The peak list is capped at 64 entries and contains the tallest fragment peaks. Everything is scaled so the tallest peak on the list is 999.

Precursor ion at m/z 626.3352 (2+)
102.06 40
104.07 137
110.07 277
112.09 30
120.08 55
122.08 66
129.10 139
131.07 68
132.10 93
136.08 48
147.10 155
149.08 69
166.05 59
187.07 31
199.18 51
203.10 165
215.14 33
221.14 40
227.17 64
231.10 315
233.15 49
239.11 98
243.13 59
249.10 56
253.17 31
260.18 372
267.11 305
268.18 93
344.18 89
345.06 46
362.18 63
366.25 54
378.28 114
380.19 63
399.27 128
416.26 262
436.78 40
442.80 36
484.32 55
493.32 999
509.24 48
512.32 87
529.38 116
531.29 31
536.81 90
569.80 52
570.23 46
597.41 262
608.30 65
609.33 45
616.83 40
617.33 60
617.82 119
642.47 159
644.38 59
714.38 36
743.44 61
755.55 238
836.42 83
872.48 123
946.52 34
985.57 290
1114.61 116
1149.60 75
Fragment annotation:
imm E	102.06
imm H	110.07
imm R-17	112.09
y1	132.10
a2	239.11
b2-18	249.10
b2	267.11
b3-18	362.18
b3	380.19
y3	416.26
b4	509.24
y4	531.29
b5	608.30
precursor-18^2	617.33
precursor-17^2	617.82
y5	644.38
y6	743.44
b7	836.42
y7	872.48
y8	985.57
y9	1114.61
Top candidate: HEIEVIDQRL
Probability: 90%
Also possible: none found
Chemical formula: C54H90N16O18; Mass error: -4.8 ppm; Explained intensity: 32%; Protein match: YEATS domain-containing protein 2 (YEATS2, Q9ULM3); Residues: 59-68; Observed mass: 1250.656 Da; Residues whose order the peaks leave open: Q8-R9

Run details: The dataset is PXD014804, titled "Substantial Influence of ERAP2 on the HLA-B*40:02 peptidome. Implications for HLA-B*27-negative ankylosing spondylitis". The sample comes from Homo sapiens. Sample conditions: strain: HMy2.C1R transfected with HLA-B*40:02; material: B lymphoblastoid cells; extract: HLA class I-bound peptides (W6/32 immunoaffinity, acid elution). The experiment did not involve protease digestion of the sample. The peptide ions were fragmented by HCD; the mass spectrometer was Q Exactive.